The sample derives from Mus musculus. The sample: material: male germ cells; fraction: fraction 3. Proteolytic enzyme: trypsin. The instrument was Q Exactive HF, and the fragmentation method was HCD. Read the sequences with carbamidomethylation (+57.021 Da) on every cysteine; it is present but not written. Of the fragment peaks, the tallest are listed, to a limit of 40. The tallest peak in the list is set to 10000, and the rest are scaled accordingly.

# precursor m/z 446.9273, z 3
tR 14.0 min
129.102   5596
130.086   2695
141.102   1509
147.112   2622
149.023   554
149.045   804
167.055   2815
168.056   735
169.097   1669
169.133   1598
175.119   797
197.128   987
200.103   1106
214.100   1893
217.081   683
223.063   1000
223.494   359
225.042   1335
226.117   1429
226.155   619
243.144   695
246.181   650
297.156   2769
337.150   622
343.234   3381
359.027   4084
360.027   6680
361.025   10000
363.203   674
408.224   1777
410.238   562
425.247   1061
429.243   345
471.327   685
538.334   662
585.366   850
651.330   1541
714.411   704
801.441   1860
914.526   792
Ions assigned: 147.112 -> y1 +K | 246.181 -> y2 +V | 343.234 -> y3 +P | 471.327 -> y4 +K | 585.366 -> y5 +N | 714.411 -> y6 +E | 801.441 -> y7 +S | 914.526 -> y8 +L | 226.155 -> b2 +KP | 425.247 -> b4 +AQ | 538.334 -> b5 +L | 129.102 -> y1-H2O | 130.086 -> y1-NH3 | 408.224 -> b4-NH3 | 297.156 -> internal PAQ | 410.238 -> internal PAQL
Proposed sequence: KPAQLSENKPVK (99%)
Molecular formula: C59H103N17O18
Calculated mass: 1337.7667 Da
Precursor error: -4.9 ppm
Explained intensity: 38%
Bonds covered: 9 of 11
Protein match: NK-tumor recognition protein (Nktr, P30415)
Position in protein: 568-579
Residues whose order the peaks leave open: K1-P2, A3-Q4